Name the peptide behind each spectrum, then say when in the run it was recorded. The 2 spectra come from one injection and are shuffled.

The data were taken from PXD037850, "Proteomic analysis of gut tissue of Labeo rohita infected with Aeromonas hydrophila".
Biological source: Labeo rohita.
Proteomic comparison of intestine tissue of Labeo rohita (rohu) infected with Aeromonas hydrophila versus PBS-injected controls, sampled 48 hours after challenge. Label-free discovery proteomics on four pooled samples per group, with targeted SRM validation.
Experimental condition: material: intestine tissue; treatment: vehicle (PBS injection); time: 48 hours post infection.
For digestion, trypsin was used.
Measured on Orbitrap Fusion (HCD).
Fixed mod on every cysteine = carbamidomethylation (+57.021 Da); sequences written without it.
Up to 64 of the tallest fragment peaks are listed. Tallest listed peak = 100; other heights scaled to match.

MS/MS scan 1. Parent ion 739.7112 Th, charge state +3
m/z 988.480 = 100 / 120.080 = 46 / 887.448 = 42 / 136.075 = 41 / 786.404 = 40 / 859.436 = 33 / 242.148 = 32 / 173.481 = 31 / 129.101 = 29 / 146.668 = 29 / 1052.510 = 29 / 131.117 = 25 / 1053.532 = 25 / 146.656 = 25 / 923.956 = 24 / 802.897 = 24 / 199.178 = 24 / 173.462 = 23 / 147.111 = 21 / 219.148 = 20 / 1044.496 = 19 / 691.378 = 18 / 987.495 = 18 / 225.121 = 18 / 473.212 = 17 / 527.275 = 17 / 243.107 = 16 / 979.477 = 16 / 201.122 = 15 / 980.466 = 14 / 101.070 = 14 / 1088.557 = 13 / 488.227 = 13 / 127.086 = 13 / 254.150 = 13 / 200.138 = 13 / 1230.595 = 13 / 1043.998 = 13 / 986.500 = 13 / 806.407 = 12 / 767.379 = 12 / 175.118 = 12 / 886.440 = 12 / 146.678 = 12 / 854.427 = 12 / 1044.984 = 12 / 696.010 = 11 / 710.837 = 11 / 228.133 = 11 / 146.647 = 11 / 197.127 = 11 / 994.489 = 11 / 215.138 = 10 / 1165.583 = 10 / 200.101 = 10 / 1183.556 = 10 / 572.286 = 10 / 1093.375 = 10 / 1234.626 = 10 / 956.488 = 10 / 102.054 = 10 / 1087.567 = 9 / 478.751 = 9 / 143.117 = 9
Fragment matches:
175.118: y1
691.378: y6
806.407: y7
710.837: y12 2+
767.379: y13 2+
802.897: y14 2+
859.436: y15 2+
923.956: y16 2+
988.480: y17 2+
1052.510: y18 2+
242.148: b2
979.477: y17-H2O 2+
1043.998: y18-NH3 2+
225.121: b2-NH3
101.070: immonium Q
102.054: immonium E
120.080: immonium F
1044.496: y18-NH3 2+ isotope
Matches:
1. LQEEIALREEAEN[Deamidated]NLAAFR [95%]
Elution time: 68.7 minutes

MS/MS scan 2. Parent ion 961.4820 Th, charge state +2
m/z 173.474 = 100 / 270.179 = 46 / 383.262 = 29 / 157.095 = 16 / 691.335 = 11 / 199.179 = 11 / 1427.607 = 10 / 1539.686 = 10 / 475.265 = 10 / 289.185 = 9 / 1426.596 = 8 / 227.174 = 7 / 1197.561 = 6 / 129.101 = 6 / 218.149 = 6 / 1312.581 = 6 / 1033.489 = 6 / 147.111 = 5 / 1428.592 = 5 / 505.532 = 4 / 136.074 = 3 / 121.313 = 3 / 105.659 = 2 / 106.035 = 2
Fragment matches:
147.111: y1
218.149: y2
289.185: y3
475.265: y4
691.335: y6
1033.489: y9
1426.596: y12
1539.686: y13
157.095: b1
270.179: b2
383.262: b3
129.101: a1
199.179: int. II-CO
227.174: int. II
136.074: immonium Y
1427.607: y12 isotope
Matches:
1. [Carbamyl]-LIILDDYDQVSEWAAK [90%]
Elution time: 105.2 minutes